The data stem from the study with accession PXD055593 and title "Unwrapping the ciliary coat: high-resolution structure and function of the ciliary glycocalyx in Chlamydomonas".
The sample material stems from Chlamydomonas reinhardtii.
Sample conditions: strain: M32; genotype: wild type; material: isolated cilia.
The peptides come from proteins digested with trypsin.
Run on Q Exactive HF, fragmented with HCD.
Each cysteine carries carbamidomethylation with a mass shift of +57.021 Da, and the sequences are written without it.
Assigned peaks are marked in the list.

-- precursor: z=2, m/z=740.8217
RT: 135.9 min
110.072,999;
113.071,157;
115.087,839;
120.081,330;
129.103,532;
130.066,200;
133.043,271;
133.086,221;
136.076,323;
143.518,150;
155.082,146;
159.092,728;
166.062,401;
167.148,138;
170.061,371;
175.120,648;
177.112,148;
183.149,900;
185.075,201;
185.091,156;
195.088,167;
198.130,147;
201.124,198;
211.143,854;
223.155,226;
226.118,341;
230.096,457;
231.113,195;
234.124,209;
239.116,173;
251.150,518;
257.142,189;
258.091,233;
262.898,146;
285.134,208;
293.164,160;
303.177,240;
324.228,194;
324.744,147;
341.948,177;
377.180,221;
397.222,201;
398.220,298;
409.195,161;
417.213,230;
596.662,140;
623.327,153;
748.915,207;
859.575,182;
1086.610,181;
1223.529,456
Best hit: no reliable match
Precursor neutral mass: 1479.629 Da